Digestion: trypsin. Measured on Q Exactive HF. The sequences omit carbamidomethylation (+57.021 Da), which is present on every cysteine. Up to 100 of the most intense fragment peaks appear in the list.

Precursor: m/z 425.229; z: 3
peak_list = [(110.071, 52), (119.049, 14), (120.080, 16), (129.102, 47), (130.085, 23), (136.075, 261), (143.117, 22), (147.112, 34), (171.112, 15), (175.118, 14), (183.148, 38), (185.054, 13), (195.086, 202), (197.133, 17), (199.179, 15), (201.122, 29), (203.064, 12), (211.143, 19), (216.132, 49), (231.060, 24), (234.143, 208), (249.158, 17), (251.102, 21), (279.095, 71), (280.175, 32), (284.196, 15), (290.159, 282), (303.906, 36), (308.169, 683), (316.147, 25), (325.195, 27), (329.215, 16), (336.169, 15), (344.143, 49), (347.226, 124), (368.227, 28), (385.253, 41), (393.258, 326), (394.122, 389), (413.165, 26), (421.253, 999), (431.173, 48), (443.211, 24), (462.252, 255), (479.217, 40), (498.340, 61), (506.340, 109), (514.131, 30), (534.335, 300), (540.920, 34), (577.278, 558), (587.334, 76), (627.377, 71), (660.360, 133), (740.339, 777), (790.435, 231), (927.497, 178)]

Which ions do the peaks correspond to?
b4	421.253
y6	740.339
b3	308.169
y5	577.278
internal YDD	394.122
a4	393.258
b5	534.335
b3-H2O	290.159
imm Y	136.075
y4	462.252
y2	234.143
b2	195.086
y3	347.226
a5	506.340
internal YD	279.095
imm H	110.071
y2-H2O	216.132
internal DDL	344.143
internal DDLS	431.173
y1-H2O	129.102
y1	147.112
a3	280.175
internal LS	201.122
internal DLS	316.147
internal DD	231.060
y1-NH3	130.085
internal YD-CO	251.102
y3-H2O	329.215
internal GLI	284.196
internal DD-CO	203.064

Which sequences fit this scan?
HGLIIYDDLSK 99%
Probably co-isolated: VAPIIAAHHYELPLR, charge 4, m/z 425.74; its peaks: b2 171.112, y1 175.118, y3 385.253, y4 498.340, y5 627.377, y6 790.435, y7 927.497